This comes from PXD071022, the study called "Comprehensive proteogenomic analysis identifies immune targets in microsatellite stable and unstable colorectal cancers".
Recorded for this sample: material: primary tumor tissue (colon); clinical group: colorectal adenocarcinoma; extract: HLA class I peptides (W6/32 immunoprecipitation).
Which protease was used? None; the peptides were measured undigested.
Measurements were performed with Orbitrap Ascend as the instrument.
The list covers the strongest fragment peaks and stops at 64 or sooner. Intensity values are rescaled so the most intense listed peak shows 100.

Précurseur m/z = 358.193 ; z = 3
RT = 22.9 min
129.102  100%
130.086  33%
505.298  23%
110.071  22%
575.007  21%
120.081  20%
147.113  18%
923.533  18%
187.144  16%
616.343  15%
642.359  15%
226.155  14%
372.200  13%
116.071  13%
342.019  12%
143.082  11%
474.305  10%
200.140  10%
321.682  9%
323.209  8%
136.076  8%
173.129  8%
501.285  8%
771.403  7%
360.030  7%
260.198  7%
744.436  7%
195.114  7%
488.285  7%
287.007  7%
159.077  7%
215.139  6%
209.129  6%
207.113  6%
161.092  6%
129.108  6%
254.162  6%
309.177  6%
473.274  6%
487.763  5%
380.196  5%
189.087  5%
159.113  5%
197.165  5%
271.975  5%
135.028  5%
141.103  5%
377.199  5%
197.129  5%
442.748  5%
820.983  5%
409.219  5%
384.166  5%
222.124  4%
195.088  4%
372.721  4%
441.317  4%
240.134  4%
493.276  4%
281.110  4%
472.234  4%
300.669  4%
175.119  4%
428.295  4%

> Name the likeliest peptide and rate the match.
1. STLEHGTSLK (very high, 99%)

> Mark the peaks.
129.102 -> y1-H2O; 130.086 -> y1-NH3; 505.298 -> y5; 110.071 -> immonium H; 147.113 -> y1; 642.359 -> y6; 321.682 -> y6^2+; 771.403 -> y7; 260.198 -> y2; 161.092 -> a2; 380.196 -> int. LEH; 189.087 -> b2; 377.199 -> y7-H2O^2+; 442.748 -> y8^2+; 493.276 -> y9^2+

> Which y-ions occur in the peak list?
y1, y2, y5, y6, y7, y8 and y9.

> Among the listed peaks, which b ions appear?
b2.

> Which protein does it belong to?
Nuclear receptor coactivator 7 (NCOA7, Q8NI08), residues 809 to 818.